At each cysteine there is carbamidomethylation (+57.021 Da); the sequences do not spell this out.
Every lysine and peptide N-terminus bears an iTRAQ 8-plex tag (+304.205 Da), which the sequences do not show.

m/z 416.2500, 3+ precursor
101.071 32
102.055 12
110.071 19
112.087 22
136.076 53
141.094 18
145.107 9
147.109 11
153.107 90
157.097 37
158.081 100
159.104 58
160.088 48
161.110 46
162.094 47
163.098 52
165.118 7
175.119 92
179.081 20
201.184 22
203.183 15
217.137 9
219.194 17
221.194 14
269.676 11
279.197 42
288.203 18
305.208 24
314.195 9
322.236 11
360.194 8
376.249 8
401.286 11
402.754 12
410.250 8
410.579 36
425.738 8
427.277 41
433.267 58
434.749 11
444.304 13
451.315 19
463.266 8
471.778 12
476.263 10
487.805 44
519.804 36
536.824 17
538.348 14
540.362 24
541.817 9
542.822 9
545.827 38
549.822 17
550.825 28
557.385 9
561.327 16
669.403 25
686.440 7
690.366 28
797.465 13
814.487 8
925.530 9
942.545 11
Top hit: QQEILRR (confidence 0.85)
Modified residues: only the fixed ones
Calculated mass: 1245.7460 Da
Precursor mass error: -14.3 ppm
Intensity explained: 32%
Backbone bonds with an ion: 5 of 6
Measured neutral mass: 1245.728 Da
Ion assignments:
| m/z | ion |
|---|---|
| 101.071 | immonium Q |
| 102.055 | immonium E |
| 112.087 | immonium R-NH3 |
| 175.119 | y1 |
| 279.197 | y4++ |
| 314.195 | y2-NH3 |
| 410.250 | parent-H2O+++ |
| 410.579 | parent-NH3+++ |
| 427.277 | y3-NH3 |
| 433.267 | b1 |
| 444.304 | y3 |
| 536.824 | b6++ |
| 540.362 | y4-NH3 |
| 557.385 | y4 |
| 561.327 | b2 |
| 669.403 | y5-NH3 |
| 686.440 | y5 |
| 690.366 | b3 |
| 797.465 | y6-NH3 |
| 814.487 | y6 |

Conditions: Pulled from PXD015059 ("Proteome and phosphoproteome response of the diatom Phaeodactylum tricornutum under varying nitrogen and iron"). The origin of the sample is Phaeodactylum tricornutum. Recorded for this sample: material: cells. The peptides come from proteins digested with trypsin. Measurements were performed with LTQ Orbitrap Velos as the instrument.